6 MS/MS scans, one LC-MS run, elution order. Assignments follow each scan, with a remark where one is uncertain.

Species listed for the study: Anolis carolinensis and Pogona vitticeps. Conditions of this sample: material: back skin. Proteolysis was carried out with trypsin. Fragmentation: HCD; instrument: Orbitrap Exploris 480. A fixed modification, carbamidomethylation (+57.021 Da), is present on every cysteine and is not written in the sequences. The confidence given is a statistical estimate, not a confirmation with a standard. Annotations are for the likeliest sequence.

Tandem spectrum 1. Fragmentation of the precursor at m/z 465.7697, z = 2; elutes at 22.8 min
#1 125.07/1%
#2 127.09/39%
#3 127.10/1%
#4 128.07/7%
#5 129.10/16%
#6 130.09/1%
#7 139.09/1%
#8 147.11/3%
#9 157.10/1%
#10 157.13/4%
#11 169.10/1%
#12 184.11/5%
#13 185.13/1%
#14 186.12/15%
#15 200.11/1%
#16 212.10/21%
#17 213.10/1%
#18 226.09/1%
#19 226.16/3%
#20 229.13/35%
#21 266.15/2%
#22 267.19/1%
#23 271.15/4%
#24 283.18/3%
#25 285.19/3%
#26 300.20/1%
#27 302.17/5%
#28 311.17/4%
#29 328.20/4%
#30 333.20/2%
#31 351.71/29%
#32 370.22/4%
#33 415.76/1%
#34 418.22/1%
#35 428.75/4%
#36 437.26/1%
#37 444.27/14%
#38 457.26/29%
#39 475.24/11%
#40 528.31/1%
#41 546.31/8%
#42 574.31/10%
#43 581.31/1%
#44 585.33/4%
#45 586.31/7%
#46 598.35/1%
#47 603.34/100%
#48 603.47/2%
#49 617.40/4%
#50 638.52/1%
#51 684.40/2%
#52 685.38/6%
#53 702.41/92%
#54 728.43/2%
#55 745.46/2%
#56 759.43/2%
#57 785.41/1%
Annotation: y1 +K = 147.11, y2 +W = 333.20, y4 +GR = 546.31, y5 +G = 603.34, y5++ = 302.17, y6 +V = 702.41, y6++ = 351.71, y7++ +K(+43.01) = 437.26, b2 +GK(+43.01) = 229.13, b3 +V = 328.20, b6 +GGR = 598.35, y1-H2O = 129.10, y1-NH3 = 130.09, y4-H2O = 528.31, y5-NH3 = 586.31, y6-NH3 = 685.38, y7-NH3++ = 428.75, b2-NH3 = 212.10, b3-NH3 = 311.17, b4-H2O++ = 184.11, b6-NH3 = 581.31, a3 = 300.20, p-NH3++ = 457.26, int(VG) = 157.10, int(GGR) = 271.15, int(VGGR) = 370.22
Best candidate: GK(+43.01)VGGRWK (85%)
Formula: C41H67N15O10 | Intensity explained: 73%

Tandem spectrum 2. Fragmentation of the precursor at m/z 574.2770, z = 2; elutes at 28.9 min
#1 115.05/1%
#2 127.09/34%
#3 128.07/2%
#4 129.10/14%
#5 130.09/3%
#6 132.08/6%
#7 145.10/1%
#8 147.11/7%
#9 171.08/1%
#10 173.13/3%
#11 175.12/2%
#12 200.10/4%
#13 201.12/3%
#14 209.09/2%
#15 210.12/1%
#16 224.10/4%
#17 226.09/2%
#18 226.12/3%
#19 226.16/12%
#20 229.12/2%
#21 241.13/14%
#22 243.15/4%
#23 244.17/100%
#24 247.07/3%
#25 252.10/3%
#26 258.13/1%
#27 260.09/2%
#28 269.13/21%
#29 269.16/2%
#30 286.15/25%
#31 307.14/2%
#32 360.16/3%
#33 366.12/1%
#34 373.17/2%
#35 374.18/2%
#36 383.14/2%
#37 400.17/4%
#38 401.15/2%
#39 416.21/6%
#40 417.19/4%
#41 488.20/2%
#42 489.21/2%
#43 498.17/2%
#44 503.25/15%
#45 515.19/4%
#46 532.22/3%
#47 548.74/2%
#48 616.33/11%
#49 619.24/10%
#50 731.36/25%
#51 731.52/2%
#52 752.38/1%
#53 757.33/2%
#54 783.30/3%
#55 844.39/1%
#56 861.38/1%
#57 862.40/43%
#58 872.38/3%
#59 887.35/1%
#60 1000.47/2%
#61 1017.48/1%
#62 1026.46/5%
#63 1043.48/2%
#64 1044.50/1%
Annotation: y1 +K = 147.11, y2 +P = 244.17, y4 +GD = 416.21, y5 +S = 503.25, y6 +I = 616.33, y7 +D = 731.36, y8 +M = 862.40, b2 +NK(+43.01) = 286.15, b3 +M = 417.19, b4 +D = 532.22, y1-H2O = 129.10, y1-NH3 = 130.09, y2-H2O = 226.16, y8-H2O = 844.39, b2-NH3 = 269.13, b3-NH3 = 400.17, b4-NH3 = 515.19, b8-NH3 = 887.35, int(IS-CO) = 173.13, int(IS) = 201.12, int(DI) = 229.12, int(MD) = 247.07, int(SGD) = 260.09, int(MDI) = 360.16, int(DISG) = 373.17
Best candidate: NK(+43.01)MDISGDPK (90%)
Formula: C46H78N14O18S | Intensity explained: 70% | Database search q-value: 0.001

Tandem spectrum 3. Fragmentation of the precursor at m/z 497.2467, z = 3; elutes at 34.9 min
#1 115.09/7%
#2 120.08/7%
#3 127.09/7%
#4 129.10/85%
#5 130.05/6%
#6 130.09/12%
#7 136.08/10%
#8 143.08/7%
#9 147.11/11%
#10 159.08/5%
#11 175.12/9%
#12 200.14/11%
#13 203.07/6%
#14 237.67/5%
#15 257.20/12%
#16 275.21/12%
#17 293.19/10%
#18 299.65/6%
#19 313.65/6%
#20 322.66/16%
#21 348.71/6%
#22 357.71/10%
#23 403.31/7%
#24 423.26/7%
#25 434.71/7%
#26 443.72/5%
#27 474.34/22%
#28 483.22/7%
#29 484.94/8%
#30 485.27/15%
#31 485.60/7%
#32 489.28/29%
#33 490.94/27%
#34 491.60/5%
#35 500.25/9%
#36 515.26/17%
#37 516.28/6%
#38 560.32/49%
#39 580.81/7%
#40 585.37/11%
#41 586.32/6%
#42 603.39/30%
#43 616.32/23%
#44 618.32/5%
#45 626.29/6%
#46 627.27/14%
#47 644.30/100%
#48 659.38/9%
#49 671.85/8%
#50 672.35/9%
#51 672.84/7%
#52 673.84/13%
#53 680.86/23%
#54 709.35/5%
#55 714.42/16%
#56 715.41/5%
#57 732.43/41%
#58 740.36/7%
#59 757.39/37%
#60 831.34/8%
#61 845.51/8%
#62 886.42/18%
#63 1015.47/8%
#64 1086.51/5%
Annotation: nothing assigned
Best candidate: unassigned

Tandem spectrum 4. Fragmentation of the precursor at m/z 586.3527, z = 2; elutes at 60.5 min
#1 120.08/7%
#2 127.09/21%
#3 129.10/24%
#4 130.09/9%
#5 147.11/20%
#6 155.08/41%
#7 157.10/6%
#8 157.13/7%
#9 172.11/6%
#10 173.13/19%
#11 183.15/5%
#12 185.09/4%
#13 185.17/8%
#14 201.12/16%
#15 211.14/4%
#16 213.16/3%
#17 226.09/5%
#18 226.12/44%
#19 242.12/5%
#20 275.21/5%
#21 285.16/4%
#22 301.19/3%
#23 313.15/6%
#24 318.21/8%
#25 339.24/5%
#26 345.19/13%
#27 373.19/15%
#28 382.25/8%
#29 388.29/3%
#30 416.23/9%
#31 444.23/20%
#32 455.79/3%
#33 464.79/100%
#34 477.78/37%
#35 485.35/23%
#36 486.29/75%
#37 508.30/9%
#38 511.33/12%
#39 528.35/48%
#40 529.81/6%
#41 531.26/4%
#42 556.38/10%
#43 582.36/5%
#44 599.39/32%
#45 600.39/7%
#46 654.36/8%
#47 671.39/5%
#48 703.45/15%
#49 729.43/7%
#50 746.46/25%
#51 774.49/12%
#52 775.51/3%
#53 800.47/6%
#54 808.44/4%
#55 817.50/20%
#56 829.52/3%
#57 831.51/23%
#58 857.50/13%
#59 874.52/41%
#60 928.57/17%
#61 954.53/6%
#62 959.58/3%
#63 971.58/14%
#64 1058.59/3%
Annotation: y1 +K = 147.11, y2 +K(+43.01) = 318.21, y4 +PL = 528.35, y5 +A = 599.39, y6 +F = 746.46, y7 +A = 817.50, y8 +G = 874.52, y9 +P = 971.58, y9++ = 486.29, y10++ +S = 529.81, b2 +IS = 201.12, y1-H2O = 129.10, y1-NH3 = 130.09, y2-NH3 = 301.19, y4-NH3 = 511.33, y5-NH3 = 582.36, y6-NH3 = 729.43, y7-NH3 = 800.47, y8-NH3 = 857.50, y9-NH3 = 954.53, y9-NH3++ = 477.78, a2 = 173.13, int(PG-CO) = 127.09, int(PG) = 155.08, int(SP-CO) = 157.10, int(PL-CO) = 183.15, int(SP) = 185.09, int(PL) = 211.14, int(PGA) = 226.12, int(SPG) = 242.12, int(SPGA) = 313.15, int(PGAF) = 373.19, int(PLK(+43.01)) = 382.25, int(PGAFA) = 444.23, immonium F = 120.08
Best candidate: ISPGAFAPLK(+43.01)K (85%)
Formula: C55H90N14O14 | Intensity explained: 66% | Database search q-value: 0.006 | From protein: Decorin (DCN, A0A6J0S9P1) | Residues: 118-128

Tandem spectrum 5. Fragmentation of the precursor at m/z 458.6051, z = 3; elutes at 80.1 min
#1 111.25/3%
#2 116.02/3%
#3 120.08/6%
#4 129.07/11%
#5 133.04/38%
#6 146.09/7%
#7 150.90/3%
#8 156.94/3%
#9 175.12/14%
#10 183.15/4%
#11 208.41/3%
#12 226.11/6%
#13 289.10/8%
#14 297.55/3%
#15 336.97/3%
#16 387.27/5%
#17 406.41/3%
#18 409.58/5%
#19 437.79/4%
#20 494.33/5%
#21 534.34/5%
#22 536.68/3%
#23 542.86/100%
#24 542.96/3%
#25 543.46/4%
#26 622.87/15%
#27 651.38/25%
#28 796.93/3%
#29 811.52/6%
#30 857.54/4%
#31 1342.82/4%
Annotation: y1 +R = 175.12, y3 +IV = 387.27, y7++ = 437.79, y8++ +I = 494.33, y9++ +P = 542.86, y10++ +C = 622.87, y11++ +G = 651.38, b2 +AG = 129.07, b3 +C = 289.10, y7-NH3 = 857.54, y9-NH3++ = 534.34, immonium F = 120.08, immonium C(cam) = 133.04
Best candidate: AGCPIRLFAIVR isolated at M+1 (98%)
Formula: C62H105N19O14S | Intensity explained: 78% | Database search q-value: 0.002 | From protein: Titin (TTN, A0ABM5EUM0) | Residues: 20693-20704

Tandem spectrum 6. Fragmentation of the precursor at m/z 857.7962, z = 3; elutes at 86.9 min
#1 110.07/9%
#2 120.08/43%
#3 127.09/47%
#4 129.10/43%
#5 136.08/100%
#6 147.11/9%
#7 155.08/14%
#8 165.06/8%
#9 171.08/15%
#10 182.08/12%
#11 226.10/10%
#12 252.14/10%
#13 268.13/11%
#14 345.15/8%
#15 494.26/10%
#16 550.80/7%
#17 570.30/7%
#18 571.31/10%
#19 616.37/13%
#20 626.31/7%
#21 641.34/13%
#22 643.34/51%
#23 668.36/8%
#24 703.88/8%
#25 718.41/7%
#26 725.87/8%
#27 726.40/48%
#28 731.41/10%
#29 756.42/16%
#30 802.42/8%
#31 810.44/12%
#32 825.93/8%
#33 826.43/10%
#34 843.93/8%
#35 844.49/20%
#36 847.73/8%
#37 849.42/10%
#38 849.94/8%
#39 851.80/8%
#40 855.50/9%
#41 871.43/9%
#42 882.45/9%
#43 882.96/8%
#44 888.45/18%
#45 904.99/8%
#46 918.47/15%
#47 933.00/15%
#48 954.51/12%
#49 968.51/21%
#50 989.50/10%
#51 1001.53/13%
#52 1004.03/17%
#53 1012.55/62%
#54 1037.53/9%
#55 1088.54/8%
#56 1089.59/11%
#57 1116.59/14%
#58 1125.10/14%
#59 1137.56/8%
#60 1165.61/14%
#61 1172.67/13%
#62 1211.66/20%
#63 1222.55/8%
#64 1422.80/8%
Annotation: y1 +K = 147.11, y6 = 731.41, y7 +L = 844.49, y10 +TNI = 1172.67, b8 = 888.45, b9 +I = 1001.53, y1-H2O = 129.10, int(EQS) = 345.15, immonium F = 120.08, immonium Y = 136.08
Best candidate: KLEQSTSNIFSYTNILDERLAK isolated at M+1 (90%)
Formula: C113H184N30O38 | Intensity explained: 27% | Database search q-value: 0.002 | From protein: Fibrinogen beta chain (FGB, A0A6J0SQ15) | Residues: 144-165